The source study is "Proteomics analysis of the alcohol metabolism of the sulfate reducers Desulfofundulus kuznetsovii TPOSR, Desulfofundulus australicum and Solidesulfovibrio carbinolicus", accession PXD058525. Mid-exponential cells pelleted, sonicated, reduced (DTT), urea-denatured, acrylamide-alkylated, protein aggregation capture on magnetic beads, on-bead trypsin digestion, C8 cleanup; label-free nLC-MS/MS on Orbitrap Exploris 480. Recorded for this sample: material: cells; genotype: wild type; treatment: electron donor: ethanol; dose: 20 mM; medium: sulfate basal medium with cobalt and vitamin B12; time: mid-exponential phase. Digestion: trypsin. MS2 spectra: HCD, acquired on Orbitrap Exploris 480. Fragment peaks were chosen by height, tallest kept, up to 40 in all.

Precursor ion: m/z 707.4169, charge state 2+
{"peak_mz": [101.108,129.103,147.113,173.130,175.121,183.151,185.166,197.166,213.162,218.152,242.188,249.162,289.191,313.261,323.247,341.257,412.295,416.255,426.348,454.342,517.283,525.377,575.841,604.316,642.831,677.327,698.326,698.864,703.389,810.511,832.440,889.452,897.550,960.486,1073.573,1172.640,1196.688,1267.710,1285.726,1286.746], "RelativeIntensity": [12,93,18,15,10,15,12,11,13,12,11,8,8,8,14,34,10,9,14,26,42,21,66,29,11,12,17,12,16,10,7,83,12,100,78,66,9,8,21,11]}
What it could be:
1. KLVIAGEVSPMAAK | almost certain, 99%
Modifications: none
Chemical formula: C63H112N16O18S
Precursor mass error: +9.3 ppm
Matched intensity: 79%
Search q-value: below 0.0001
Observed mass: 1412.819 Da
Order taken from the database: P10-M11
Identified fragments: a_1 = 101.11 | y_1-H2O = 129.10 | y_1 = 147.11 | internal LV-CO = 185.17 | internal LV = 213.16 | y_2 = 218.15 | b_2 = 242.19 | y_3 = 289.19 | a_3 = 313.26 | b_3-H2O = 323.25 | b_3 = 341.26 | a_4 = 426.35 | b_4 = 454.34 | y_5 = 517.28 | b_5 = 525.38 | y_6 = 604.32 | y_7 = 703.39 | b_8 = 810.51 | y_8 = 832.44 | y_9 = 889.45 | b_9 = 897.55 | y_10 = 960.49 | y_11 = 1073.57 | y_12 = 1172.64 | b_12 = 1196.69 | b_13 = 1267.71 | y_13 = 1285.73